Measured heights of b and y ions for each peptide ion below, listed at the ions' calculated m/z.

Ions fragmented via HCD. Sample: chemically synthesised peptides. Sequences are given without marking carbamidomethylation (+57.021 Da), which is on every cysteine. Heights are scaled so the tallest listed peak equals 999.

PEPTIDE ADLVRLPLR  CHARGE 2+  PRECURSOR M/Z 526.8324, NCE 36
mass:175.119 i:430 id:y1
mass:187.071 i:50 id:b2
mass:300.155 i:130 id:b3
mass:327.724 i:20 id:y5 2+
mass:334.708 i:10 id:b6 2+
mass:377.258 i:30 id:y6 2+
mass:383.235 i:20 id:b7 2+
mass:385.256 i:140 id:y3
mass:399.224 i:20 id:b4
mass:433.800 i:999 id:y7 2+
mass:491.314 i:40 id:y8 2+
mass:498.340 i:160 id:y4
mass:555.325 i:100 id:b5
mass:668.409 i:90 id:b6
mass:878.546 i:150 id:b8

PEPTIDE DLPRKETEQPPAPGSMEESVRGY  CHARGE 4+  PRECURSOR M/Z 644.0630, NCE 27
mass:182.081 i:615 id:y1
mass:229.118 i:154 id:b2
mass:239.103 i:77 id:y2
mass:395.204 i:77 id:y3
mass:494.272 i:154 id:y4
mass:549.283 i:77 id:b9 2+
mass:581.304 i:615 id:y5
mass:606.272 i:154 id:y11 2+
mass:646.336 i:154 id:b11 2+
mass:681.854 i:999 id:b12 2+
mass:710.347 i:692 id:y6
mass:758.891 i:230 id:b14 2+
mass:802.407 i:692 id:b15 2+
mass:839.389 i:615 id:y7
mass:867.928 i:307 id:b16 2+
mass:932.449 i:154 id:b17 2+

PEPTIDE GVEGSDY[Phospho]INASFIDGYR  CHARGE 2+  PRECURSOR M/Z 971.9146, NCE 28
mass:157.097 i:140 id:b2
mass:175.119 i:90 id:y1
mass:286.140 i:50 id:b3
mass:338.182 i:30 id:y2
mass:343.161 i:20 id:b4
mass:395.204 i:370 id:y3
mass:510.231 i:340 id:y4
mass:623.315 i:320 id:y5
mass:770.383 i:270 id:y6
mass:788.250 i:50 id:b7
mass:829.348 i:30 id:y14 2+
mass:857.415 i:619 id:y7
mass:893.870 i:50 id:y15 2+
mass:901.334 i:70 id:b8
mass:928.452 i:370 id:y8
mass:1015.377 i:20 id:b9
mass:1042.495 i:999 id:y9
mass:1086.414 i:50 id:b10
mass:1155.579 i:360 id:y10
mass:1398.609 i:160 id:y11
mass:1513.636 i:180 id:y12
mass:1600.668 i:100 id:y13
mass:1657.689 i:140 id:y14
mass:1768.710 i:20 id:b16

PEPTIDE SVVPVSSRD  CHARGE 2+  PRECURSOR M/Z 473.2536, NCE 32
mass:187.108 i:460 id:b2
mass:286.176 i:40 id:b3
mass:330.669 i:420 id:y6 2+
mass:377.178 i:20 id:y3
mass:380.203 i:30 id:y7 2+
mass:464.210 i:290 id:y4
mass:563.278 i:190 id:y5
mass:660.331 i:999 id:y6
mass:759.400 i:120 id:y7

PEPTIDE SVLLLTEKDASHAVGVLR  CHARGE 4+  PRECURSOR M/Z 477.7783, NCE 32
mass:175.119 i:236 id:y1
mass:187.108 i:563 id:b2
mass:288.203 i:73 id:y2
mass:300.192 i:73 id:b3
mass:376.232 i:109 id:y7 2+
mass:419.748 i:54 id:y8 2+
mass:444.293 i:472 id:y4
mass:455.267 i:54 id:y9 2+
mass:461.584 i:236 id:y13 3+
mass:499.279 i:454 id:y14 3+
mass:512.780 i:182 id:y10 2+
mass:536.974 i:327 id:y15 3+
mass:543.361 i:636 id:y5
mass:574.668 i:454 id:y16 3+
mass:576.828 i:436 id:y11 2+
mass:607.691 i:36 id:y17 3+
mass:614.398 i:563 id:y6
mass:641.349 i:381 id:y12 2+
mass:683.372 i:36 id:b13 2+
mass:691.873 i:999 id:y13 2+
mass:748.415 i:963 id:y14 2+
mass:751.457 i:164 id:y7
mass:804.957 i:109 id:y15 2+
mass:838.489 i:164 id:y8
mass:909.526 i:127 id:y9
mass:1024.553 i:254 id:y10
mass:1152.648 i:73 id:y11